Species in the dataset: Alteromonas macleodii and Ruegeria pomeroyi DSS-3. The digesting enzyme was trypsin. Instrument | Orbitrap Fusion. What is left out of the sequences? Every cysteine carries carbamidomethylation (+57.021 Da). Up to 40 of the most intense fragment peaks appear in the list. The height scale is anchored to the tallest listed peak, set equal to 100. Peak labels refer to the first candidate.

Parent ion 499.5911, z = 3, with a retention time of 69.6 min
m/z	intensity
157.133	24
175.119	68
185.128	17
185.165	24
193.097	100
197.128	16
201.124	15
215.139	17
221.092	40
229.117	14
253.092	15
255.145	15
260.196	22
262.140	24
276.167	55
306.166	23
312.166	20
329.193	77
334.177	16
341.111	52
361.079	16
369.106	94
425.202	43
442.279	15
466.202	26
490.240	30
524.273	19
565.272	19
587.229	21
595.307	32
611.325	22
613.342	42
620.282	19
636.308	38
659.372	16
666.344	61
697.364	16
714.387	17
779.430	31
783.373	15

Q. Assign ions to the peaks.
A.
175.119 y1 +R
329.193 y3 +GP
442.279 y4 +L
613.342 y6 +NG
714.387 y7 +T
466.202 b5
565.272 b6 +V
636.308 b7 +A
783.373 b8 +F
255.145 y2-NH3
312.166 y3-NH3
697.364 y7-NH3

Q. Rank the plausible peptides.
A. GGVHDVAFTNGLGPR - 99%

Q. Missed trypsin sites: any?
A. There are none.

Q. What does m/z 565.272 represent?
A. You are looking at b6 at m/z 565.272, which corresponds to the first 6 residues (GGVHDV), charge 1+.

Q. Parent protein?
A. Extradiol ring-cleavage dioxygenase family protein (SPO3688, Q5LM76, Ruegeria pomeroyi), residues 194 to 208.